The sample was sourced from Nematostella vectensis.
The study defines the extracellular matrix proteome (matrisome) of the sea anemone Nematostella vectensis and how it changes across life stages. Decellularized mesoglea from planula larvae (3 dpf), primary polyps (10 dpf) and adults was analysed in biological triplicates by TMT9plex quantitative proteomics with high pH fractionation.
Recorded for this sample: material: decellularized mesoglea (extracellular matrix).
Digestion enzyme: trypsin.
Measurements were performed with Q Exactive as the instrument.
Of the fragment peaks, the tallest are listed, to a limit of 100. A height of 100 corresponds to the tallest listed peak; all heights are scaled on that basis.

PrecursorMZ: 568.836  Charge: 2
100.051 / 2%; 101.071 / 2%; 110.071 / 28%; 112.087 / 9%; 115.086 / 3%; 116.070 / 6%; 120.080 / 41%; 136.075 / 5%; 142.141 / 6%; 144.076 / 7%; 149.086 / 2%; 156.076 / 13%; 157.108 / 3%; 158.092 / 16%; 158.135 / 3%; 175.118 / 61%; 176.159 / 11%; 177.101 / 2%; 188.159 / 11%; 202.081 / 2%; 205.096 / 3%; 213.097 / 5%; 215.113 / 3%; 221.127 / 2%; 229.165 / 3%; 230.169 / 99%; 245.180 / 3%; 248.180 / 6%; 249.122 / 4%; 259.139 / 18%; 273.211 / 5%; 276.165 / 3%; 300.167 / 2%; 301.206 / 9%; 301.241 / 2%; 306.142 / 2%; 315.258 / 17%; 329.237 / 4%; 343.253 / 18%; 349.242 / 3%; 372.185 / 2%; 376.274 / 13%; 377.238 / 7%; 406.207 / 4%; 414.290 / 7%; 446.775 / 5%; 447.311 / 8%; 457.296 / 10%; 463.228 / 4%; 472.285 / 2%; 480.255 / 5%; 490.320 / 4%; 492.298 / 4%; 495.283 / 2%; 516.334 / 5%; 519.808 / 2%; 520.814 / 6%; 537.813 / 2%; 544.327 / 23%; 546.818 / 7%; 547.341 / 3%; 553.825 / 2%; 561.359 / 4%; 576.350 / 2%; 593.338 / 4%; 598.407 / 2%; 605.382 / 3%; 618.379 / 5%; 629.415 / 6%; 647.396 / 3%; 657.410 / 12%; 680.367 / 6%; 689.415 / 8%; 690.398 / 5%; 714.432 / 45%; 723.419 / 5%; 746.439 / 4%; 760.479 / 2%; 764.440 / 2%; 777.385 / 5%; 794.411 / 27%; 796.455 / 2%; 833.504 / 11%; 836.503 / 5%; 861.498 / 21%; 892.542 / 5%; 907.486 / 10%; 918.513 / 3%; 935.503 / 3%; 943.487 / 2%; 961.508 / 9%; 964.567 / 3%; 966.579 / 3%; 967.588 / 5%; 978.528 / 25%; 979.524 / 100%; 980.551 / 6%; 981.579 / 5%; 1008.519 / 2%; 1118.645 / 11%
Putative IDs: {"[TMT6plex]-INSLGFTR": "99%"}
Calculated monoisotopic mass: 1135.6552 Da
Share of listed intensity explained: 50%
Bonds covered: 7 of 7
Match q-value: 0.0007
Source protein: Cytochrome b-c1 complex subunit Rieske, mitochondrial (NEMVEDRAFT_v1g212662, A7SI73)
Order taken from the database: none
Explained peaks: 112.087: imm R-NH3; 120.080: imm F; 157.108: y1-H2O; 158.092: y1-NH3; 175.118: y1; 230.169: whole tag; 259.139: y2-NH3; 276.165: y2; 306.142: GFT internal; 315.258: a1; 343.253: b1; 372.185: NSLG internal; 406.207: y3-NH3; 457.296: b2; 463.228: y4-NH3; 480.255: y4; 516.334: a3; 544.327: b3; 593.338: y5; 629.415: a4; 657.410: b4; 680.367: y6; 714.432: b5; 777.385: y7-NH3; 794.411: y7; 833.504: a6; 861.498: b6